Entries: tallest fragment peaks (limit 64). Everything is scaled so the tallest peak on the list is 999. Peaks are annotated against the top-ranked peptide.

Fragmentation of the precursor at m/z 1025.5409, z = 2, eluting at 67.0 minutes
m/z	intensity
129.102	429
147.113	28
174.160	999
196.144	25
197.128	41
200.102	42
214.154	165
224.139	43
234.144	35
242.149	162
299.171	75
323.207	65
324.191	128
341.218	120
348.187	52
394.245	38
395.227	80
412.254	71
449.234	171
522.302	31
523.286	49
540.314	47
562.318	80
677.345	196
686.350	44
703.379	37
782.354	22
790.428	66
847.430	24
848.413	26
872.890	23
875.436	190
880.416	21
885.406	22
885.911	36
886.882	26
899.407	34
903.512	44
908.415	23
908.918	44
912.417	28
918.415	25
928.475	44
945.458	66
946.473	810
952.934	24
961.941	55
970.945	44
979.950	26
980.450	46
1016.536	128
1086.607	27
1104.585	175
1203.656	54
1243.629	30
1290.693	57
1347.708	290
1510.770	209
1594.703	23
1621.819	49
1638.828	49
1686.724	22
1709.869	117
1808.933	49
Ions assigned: 147.113: y1 +K | 234.144: y2 +S | 348.187: y3 +N | 449.234: y4 +T | 562.318: y5 +I | 677.345: y6 +D | 790.428: y7 +I | 903.512: y8 +L | 1104.585: y10 +SN | 1203.656: y11 +V | 1290.693: y12 +S | 1347.708: y13 +G | 1510.770: y14 +Y | 1638.828: y15 +Q | 1709.869: y16 +A | 1808.933: y17 +V | 242.149: b2 +QI | 341.218: b3 +V | 412.254: b4 +A | 540.314: b5 +Q | 703.379: b6 +Y | 847.430: b8 +GS | 129.102: y1-H2O | 224.139: b2-H2O | 323.207: b3-H2O | 324.191: b3-NH3 | 394.245: b4-H2O | 395.227: b4-NH3 | 522.302: b5-H2O | 523.286: b5-NH3 | 686.350: b6-NH3 | 1243.629: b12-NH3 | 214.154: a2 | 1016.536: parent-H2O^2+ | 200.102: int AQ | 299.171: int VAQ
Assignment: QIVAQYGSVSNLIDITNSK (99%)
Modifications: none | Precursor mass error: -3.4 ppm | Measured neutral mass: 2049.067 Da

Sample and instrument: Species: Candida albicans. Conditions of this sample: strain: SC5314; material: biofilm-derived extracellular vesicles; medium: RPMI 1640 with HEPES; time: 48 h biofilm growth. Proteins were subjected to digestion with trypsin. The mass spectrometer used for acquisition was Q Exactive HF.